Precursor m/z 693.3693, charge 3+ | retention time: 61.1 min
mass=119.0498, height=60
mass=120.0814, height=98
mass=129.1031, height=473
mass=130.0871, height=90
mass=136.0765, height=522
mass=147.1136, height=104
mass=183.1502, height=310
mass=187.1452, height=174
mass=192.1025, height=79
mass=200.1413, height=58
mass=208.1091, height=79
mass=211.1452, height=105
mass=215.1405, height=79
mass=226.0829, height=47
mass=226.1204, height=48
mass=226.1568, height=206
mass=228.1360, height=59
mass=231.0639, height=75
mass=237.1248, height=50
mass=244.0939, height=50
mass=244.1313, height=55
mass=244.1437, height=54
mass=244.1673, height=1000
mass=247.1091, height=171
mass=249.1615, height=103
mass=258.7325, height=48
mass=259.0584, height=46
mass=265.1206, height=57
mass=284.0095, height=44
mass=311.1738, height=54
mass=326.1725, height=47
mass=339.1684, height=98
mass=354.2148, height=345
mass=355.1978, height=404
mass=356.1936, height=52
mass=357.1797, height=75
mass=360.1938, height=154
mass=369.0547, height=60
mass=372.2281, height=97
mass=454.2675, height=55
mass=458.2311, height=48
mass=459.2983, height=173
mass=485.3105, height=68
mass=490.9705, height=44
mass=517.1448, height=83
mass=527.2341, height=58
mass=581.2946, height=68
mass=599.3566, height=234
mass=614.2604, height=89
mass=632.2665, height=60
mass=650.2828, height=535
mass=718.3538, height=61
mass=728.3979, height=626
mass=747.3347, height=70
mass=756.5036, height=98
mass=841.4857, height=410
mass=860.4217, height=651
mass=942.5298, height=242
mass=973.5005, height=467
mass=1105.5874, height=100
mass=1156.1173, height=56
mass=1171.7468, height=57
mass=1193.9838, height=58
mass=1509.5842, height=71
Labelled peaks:
147.1136,y1 +K
244.1673,y2 +P
372.2281,y3 +Q
485.3105,y4 +I
599.3566,y5 +N
728.3979,y6 +E
841.4857,y7 +L
942.5298,y8 +T
1105.5874,y9 +Y
244.1313,b2 +KD
650.2828,b6
747.3347,b7 +P
860.4217,b8 +I
973.5005,b9 +I
129.1031,y1-H2O
130.0871,y1-NH3
226.1568,y2-H2O
354.2148,y3-H2O
355.1978,y3-NH3
356.1936,y6-NH3^2+
226.1204,b2-H2O
632.2665,b6-H2O
183.1502,internal PI-CO
187.1452,internal TL-CO
200.1413,internal NI-CO
211.1452,internal PI
215.1405,internal TL
226.0829,internal EN-H2O
228.1360,internal NI
237.1248,internal YT-CO
244.0939,internal EN
247.1091,internal YT-H2O
265.1206,internal YT
326.1725,internal DPI
339.1684,internal LEN-H2O
357.1797,internal LEN
458.2311,internal TLEN
120.0814,imm. F
136.0765,imm. Y
Likeliest peptide: KDGFSDPIIYTLENIQPK
Match confidence: 0.99
Bonds covered: 13 of 17
Taxon: Homo sapiens
Order not shown by the fragments: K1-D2, G3-D6

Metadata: Derived from Homo sapiens. enzyme=trypsin. Fragmented using HCD.